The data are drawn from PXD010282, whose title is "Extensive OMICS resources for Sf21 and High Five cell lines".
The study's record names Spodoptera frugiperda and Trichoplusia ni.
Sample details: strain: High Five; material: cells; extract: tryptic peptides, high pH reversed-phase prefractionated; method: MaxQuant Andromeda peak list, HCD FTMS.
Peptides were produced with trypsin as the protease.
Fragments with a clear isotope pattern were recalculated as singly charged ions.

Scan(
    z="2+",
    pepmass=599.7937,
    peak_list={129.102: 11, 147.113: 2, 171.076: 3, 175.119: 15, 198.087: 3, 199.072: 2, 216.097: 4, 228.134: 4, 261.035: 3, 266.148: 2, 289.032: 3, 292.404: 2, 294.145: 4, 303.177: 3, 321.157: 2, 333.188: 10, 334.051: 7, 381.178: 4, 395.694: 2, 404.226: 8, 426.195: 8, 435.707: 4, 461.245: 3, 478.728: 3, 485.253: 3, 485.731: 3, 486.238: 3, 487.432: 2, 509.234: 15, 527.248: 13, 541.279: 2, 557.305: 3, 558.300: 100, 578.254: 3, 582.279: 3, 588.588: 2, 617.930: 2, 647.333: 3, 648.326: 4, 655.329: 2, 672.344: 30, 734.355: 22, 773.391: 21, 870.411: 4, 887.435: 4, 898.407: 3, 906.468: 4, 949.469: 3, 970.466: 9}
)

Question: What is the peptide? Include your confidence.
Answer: (pyro)-QSLNTNPQSAR
Assignment confidence: high

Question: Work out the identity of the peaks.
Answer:
* 171.08 = a_2
* 175.12 = y_1
* 198.09 = NT-H2O internal
* 199.07 = b_2
* 216.10 = NT internal
* 228.13 = LN internal
* 294.15 = b_3-H2O
* 333.19 = y_3
* 426.20 = b_4
* 435.71 = y_8-NH3(2+)
* 461.25 = y_4
* 509.23 = b_5-H2O
* 527.25 = b_5
* 541.28 = y_5-NH3
* 558.30 = y_5
* 672.34 = y_6
* 773.39 = y_7
* 870.41 = y_8-NH3
* 887.44 = y_8

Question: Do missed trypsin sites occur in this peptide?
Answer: Missed cleavages: none.